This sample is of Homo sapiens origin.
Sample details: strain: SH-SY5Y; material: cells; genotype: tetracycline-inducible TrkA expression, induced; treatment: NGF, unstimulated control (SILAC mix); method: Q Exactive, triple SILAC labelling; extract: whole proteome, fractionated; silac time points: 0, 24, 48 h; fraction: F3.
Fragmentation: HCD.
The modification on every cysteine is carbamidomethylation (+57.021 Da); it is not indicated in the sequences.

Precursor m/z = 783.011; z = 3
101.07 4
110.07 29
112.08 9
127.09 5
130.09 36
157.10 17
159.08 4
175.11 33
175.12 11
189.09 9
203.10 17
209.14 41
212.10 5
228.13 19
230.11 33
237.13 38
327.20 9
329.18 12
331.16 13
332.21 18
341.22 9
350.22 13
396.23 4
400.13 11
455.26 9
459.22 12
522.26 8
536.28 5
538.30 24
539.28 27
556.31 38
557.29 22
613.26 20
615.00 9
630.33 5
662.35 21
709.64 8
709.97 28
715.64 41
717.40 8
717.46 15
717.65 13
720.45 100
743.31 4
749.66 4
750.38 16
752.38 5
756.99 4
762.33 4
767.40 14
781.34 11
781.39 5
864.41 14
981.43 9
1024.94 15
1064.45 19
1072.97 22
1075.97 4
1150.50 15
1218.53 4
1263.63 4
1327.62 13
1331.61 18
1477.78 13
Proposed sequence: TTPSSNHSFHTGNDSDSGTLER 60%
Measured neutral mass: 2346.011 Da
Marked peaks:
715.64 → y_20³⁺
175.11 → a_2
110.07 → immonium H
1072.97 → y_20²⁺
662.35 → y_6
1064.45 → y_20-NH3²⁺
203.10 → b_2
1150.50 → y_11
864.41 → y_8
175.12 → y_1